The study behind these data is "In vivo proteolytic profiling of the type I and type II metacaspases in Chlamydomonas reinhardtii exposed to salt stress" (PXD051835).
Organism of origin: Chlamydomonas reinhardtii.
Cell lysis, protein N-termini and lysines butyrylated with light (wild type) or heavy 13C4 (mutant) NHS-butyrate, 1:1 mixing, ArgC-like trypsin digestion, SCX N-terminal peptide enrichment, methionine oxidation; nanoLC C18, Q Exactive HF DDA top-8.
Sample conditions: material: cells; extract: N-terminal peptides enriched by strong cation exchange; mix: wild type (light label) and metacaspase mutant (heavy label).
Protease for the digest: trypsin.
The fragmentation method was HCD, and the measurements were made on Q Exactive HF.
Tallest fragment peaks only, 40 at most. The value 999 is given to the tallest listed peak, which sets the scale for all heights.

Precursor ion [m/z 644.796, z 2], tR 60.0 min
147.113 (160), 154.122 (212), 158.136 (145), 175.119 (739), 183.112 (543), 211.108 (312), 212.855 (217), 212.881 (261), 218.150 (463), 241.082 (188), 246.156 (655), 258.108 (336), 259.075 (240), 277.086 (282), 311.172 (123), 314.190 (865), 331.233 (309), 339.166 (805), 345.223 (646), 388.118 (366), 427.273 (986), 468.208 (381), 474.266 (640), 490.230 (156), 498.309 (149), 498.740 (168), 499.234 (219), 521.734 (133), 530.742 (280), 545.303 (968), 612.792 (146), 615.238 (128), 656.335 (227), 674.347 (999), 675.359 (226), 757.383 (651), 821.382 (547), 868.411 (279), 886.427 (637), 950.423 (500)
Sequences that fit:
* (pyro)-QVQEM(ox)EAEVAR (confidence 99%)
PTMs: cyclisation to pyroglutamate on the N-terminus and oxidation on M5; Bond coverage: 9 of 10; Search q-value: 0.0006; Neutral mass: 1287.577 Da; Residues the ladder does not order: Q1-V2
Annotation: 175.119 is y1, 183.112 is a2, 211.108 is b2, 246.156 is y2, 258.108 is QE internal, 259.075 is EM(ox)-H2O internal, 277.086 is EM(ox) internal, 311.172 is a3, 339.166 is b3, 345.223 is y3, 468.208 is b4, 474.266 is y4, 530.742 is y9-H2O++, 545.303 is y5, 612.792 is prec-CH4SO++, 615.238 is b5, 656.335 is y6-H2O, 674.347 is y6, 757.383 is y7-CH4SO, 821.382 is y7, 886.427 is y8-CH4SO, 950.423 is y8